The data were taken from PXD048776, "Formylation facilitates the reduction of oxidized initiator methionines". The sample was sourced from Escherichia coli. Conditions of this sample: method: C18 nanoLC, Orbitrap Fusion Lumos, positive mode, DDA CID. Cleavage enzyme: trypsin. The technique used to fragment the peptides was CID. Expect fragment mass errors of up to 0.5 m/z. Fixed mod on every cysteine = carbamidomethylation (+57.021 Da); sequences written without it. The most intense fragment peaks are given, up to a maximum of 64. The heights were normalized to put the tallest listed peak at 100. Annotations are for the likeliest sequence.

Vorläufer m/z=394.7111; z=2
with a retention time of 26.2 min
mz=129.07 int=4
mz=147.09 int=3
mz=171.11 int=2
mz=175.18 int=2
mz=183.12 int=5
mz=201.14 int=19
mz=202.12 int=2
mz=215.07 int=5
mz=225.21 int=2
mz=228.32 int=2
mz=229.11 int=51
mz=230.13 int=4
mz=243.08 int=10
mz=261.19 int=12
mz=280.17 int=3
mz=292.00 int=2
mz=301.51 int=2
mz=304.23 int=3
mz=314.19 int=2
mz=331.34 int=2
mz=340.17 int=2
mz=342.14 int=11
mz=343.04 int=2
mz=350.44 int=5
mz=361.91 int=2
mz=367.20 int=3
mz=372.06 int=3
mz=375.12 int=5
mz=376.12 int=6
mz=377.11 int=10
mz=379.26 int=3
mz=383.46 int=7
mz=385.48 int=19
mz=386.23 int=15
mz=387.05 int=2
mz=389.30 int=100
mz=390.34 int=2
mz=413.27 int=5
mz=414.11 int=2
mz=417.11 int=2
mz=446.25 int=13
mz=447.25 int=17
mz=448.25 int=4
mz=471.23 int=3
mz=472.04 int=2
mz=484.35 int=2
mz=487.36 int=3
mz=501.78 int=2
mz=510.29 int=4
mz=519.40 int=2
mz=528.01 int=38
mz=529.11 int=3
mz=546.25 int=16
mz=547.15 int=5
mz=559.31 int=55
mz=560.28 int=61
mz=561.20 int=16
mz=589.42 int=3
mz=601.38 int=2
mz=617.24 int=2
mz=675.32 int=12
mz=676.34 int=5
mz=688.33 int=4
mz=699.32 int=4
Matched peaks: y1+ +K at 147.09, y2+ +N at 261.19, y3+ +D at 376.12, y4+ +A at 447.25, y5+ +I at 560.28, y6+ +D at 675.32, b2+ +ID at 229.11, b3+ +I at 342.14, b4+ +A at 413.27, y1-H2O+ at 129.07, y2-H2O+ at 243.08, b5-H2O+ at 510.29, a2+ at 201.14, a3+ at 314.19, precursor-H2O++ at 385.48, y4+ isotope at 448.25, y5+ isotope at 561.20, y6+ isotope at 676.34
Best candidate: IDIADNK
ID confidence: 99%
Calculated monoisotopic mass: 787.4076 Da
Error: +0.1 ppm
Intensity explained: 42%
Cleavages seen: 6 of 6
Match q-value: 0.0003
Order taken from the database: none